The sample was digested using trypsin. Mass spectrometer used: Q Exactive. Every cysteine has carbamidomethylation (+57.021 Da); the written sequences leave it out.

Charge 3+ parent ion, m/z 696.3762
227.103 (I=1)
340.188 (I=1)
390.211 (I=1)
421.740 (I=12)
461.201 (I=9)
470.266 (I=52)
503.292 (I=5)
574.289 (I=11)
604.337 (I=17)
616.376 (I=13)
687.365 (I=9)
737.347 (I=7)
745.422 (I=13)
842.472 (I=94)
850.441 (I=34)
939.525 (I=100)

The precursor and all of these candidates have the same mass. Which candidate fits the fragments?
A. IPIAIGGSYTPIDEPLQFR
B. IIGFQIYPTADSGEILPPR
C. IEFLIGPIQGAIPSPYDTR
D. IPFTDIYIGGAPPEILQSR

D
Compare the matched b and y ions: 0 for A, 0 for B, 2 for C and 11 for D.

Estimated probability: 0.99
Ion assignments: {"y3": 390.211, "y4": 503.292, "y5": 616.376, "y6": 745.422, "y7": 842.472, "y7²⁺": 421.740, "y8": 939.525, "y8²⁺": 470.266, "b5": 574.289, "b6": 687.365, "b7": 850.441, "internal-PE": 227.103, "internal-PEI": 340.188, "internal-PFTD": 461.201, "internal-PFTDIY": 737.347}